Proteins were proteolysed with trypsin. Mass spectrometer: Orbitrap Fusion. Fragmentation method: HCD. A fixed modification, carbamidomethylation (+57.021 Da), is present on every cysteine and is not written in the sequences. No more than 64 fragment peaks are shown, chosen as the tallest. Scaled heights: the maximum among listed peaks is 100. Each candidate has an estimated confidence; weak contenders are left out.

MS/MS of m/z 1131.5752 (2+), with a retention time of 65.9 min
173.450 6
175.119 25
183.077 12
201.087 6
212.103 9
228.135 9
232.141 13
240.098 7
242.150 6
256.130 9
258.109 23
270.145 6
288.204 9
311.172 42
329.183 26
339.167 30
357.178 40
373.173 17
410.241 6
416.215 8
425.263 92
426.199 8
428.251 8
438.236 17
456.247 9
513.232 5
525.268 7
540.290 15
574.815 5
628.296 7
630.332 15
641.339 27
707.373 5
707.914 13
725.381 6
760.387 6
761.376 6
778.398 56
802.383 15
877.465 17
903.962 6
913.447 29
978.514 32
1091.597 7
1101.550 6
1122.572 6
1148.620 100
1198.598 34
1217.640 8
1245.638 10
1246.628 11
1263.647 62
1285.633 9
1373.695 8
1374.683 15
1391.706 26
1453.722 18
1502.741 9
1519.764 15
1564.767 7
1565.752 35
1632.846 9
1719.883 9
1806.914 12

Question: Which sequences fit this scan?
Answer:
1. EAGVVSSLQQN(+0.98)GITVHTDHIR	near certain

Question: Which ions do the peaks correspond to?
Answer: 175.12 is y1, 288.20 is y2, 425.26 is y3, 540.29 is y4, 641.34 is y5, 778.40 is y6, 877.47 is y7, 978.51 is y8, 1091.60 is y9, 1148.62 is y10, 574.82 is y10^2, 1263.65 is y11, 1391.71 is y12, 1519.76 is y13, 760.39 is y13^2, 1632.85 is y14, 1719.88 is y15, 1806.91 is y16, 903.96 is y16^2, 201.09 is b2, 258.11 is b3, 357.18 is b4, 456.25 is b5, 761.38 is y6-NH3, 1245.64 is y11-H2O, 1246.63 is y11-NH3, 1373.70 is y12-H2O, 1374.68 is y12-NH3, 1502.74 is y13-NH3, 183.08 is b2-H2O, 240.10 is b3-H2O, 339.17 is b4-H2O, 438.24 is b5-H2O, 525.27 is b6-H2O, 725.38 is b8-H2O, 329.18 is a4, 428.25 is a5, 1122.57 is parent-H2O^2, 228.14 is internal-AGV, 242.15 is internal-LQ, 416.22 is internal-SSLQ

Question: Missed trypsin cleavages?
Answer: Zero missed sites.

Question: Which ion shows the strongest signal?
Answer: The signal at m/z 1148.620 corresponds to y10, namely the last 10 residues (GITVHTDHIR), charge 1+.